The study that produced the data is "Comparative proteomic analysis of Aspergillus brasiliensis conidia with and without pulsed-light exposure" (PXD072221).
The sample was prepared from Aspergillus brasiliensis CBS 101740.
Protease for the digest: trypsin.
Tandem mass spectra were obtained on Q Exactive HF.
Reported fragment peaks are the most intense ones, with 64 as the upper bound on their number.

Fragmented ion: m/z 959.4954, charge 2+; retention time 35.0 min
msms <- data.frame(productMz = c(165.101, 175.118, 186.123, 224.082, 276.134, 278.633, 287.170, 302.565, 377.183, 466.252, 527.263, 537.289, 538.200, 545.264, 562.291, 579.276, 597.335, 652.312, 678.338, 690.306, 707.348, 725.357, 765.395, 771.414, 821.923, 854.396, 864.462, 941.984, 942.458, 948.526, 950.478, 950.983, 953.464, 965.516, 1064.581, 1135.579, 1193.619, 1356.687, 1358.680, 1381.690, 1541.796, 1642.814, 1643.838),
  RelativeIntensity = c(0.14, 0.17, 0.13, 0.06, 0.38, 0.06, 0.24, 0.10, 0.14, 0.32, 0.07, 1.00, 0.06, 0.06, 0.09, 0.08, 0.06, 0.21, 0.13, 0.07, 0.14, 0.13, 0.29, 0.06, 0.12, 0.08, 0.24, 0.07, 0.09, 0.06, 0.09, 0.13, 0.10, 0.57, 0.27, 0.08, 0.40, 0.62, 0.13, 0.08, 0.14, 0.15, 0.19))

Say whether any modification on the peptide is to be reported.
No, there is none to report.

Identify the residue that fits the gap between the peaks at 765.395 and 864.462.
With a residue mass of 99.068, valine (V) matches the gap of 99.067.

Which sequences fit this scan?
1. FQTGKYEVTVIDAPGHR (high)

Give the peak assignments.
175.118 -> y1, 186.123 -> int(GK), 276.134 -> b2, 287.170 -> int(TGK), 377.183 -> b3, 466.252 -> y4, 537.289 -> y5, 545.264 -> b5-NH3, 562.291 -> b5, 652.312 -> y6, 707.348 -> b6-H2O, 725.357 -> b6, 765.395 -> y7, 771.414 -> y14(2+), 821.923 -> y15(2+), 854.396 -> b7, 864.462 -> y8, 950.478 -> prec-H2O(2+), 950.983 -> prec-NH3(2+), 953.464 -> b8, 965.516 -> y9, 1064.581 -> y10, 1135.579 -> b10-H2O, 1193.619 -> y11, 1356.687 -> y12, 1381.690 -> b12, 1541.796 -> y14, 1642.814 -> y15

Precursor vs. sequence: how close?
Error in ppm: +0.9 (calculated m/z 959.4945).

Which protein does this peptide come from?
Elongation factor 1-alpha (ASPBRDRAFT_180763, A0A1L9UG37), residues 81 to 97.

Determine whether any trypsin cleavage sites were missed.
Cleavage was missed after K5, for a total of 1.

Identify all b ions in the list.
b2, b3, b5, b6, b7, b8 and b12.